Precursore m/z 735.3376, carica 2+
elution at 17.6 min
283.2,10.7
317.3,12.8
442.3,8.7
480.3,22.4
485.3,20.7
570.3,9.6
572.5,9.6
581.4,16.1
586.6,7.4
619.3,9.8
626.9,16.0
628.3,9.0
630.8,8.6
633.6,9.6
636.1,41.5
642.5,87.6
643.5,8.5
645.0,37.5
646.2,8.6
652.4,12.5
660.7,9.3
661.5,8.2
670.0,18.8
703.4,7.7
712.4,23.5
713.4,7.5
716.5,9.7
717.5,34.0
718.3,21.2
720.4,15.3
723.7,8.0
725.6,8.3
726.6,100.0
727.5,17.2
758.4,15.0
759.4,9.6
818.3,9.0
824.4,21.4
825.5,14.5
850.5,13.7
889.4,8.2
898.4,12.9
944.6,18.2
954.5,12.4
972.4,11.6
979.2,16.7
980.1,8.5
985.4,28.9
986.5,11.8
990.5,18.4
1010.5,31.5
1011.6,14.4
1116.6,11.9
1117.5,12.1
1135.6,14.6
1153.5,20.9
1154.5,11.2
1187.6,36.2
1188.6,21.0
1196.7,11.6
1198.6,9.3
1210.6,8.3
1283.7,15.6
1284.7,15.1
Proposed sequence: SVSGEGEGDATYGKL, probability 0.99
Theoretical neutral mass: 1468.6682 Da; Precursor mass error: -5.1 ppm; Backbone bonds with an ion: 12 of 14; Source protein: Green fluorescent protein (GFP, P42212); Species: Aequorea victoria; Order not shown by the fragments: S1-V2, G6-E7
Identified fragments:
| m/z | ion |
|---|---|
| 317.3 | y3 |
| 442.3 | b5-H2O |
| 480.3 | y4 |
| 570.3 | y11²⁺ |
| 581.4 | y5 |
| 628.3 | b7-H2O |
| 642.5 | y13²⁺ |
| 652.4 | y6 |
| 670.0 | b14²⁺ |
| 703.4 | b8 |
| 726.6 | precursor-H2O²⁺ |
| 818.3 | b9 |
| 824.4 | y8 |
| 825.5 | y8 iso1 |
| 889.4 | b10 |
| 972.4 | b11-H2O |
| 990.5 | b11 |
| 1010.5 | y10 |
| 1011.6 | y10 iso1 |
| 1153.5 | b12 |
| 1154.5 | b12 iso1 |
| 1196.7 | y12 |
| 1210.6 | b13 |
| 1283.7 | y13 |
| 1284.7 | y13 iso1 |

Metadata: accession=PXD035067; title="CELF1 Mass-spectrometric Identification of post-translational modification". Sample origin: Homo sapiens. GFP-trap immunoprecipitation of GFP-CELF1, SDS-PAGE gel excision (50-120 kDa), trypsin or chymotrypsin digestion; nano-LC C18 45 min gradient, Orbitrap Fusion Lumos DDA top 30, CID ion trap MS/MS; Mascot search with phospho and GlyGly modifications. The sample: strain: MCF-10A; material: cells, GFP-CELF1 immunoprecipitate gel band; genotype: overexpression of GFP-tagged wild-type CELF1; extract: chymotrypsin digest. The peptides result from digestion with chymotrypsin. Fragment spectra were generated by CID and measured on Orbitrap Fusion Lumos. Fragment m/z values are accurate only to about 0.5.